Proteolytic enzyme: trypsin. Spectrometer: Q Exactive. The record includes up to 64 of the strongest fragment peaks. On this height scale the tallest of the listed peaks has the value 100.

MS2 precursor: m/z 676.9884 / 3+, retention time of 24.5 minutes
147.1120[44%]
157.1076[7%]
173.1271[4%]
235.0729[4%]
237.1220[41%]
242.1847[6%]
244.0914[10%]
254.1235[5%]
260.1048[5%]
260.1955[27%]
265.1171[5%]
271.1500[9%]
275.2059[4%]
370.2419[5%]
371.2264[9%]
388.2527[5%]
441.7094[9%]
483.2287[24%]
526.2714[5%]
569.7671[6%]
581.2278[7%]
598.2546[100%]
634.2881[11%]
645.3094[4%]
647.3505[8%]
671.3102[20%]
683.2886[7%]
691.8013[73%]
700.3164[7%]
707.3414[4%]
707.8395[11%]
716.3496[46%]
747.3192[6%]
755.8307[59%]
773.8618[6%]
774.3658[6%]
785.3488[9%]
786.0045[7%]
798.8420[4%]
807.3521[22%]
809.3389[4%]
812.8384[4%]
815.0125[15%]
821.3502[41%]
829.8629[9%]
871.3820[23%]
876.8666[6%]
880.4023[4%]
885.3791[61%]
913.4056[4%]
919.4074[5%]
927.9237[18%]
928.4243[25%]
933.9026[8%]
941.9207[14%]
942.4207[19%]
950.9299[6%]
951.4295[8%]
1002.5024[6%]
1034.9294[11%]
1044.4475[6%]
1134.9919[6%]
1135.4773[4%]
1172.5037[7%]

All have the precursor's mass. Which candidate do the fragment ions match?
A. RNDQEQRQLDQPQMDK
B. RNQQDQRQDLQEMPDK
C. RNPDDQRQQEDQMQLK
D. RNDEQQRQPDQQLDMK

It is C, RNPDDQRQQEDQMQLK. b and y ions with a match: 3 for A, 3 for B, 17 for C and 4 for D.

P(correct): 99%
What each peak is: y1 147.11 | y2 260.20 | y3 388.25 | y5 647.35 | y11 2+ 716.35 | y12 2+ 773.86 | b2 271.15 | b4 483.23 | b5 598.25 | b7 2+ 441.71 | b9 2+ 569.77 | b10 2+ 634.29 | b11 2+ 691.80 | b12 2+ 755.83 | b13 2+ 821.35 | b14 2+ 885.38 | b15 2+ 941.92 | y2-H2O 242.18 | y3-H2O 370.24 | y3-NH3 371.23 | y11-H2O 2+ 707.34 | y11-NH3 2+ 707.84 | y14-NH3 2+ 871.38 | y15-H2O 2+ 927.92 | b2-NH3 254.12 | b5-NH3 581.23 | b11-NH3 2+ 683.29 | b12-NH3 2+ 747.32 | b13-NH3 2+ 812.84 | b14-NH3 2+ 876.87 | parent-NH3 3+ 671.31 | internal-DQ 244.09 | internal-QM 260.10 | y12 2+ 13C 774.37 | y15-H2O 2+ 13C 928.42 | b15 2+ 13C 942.42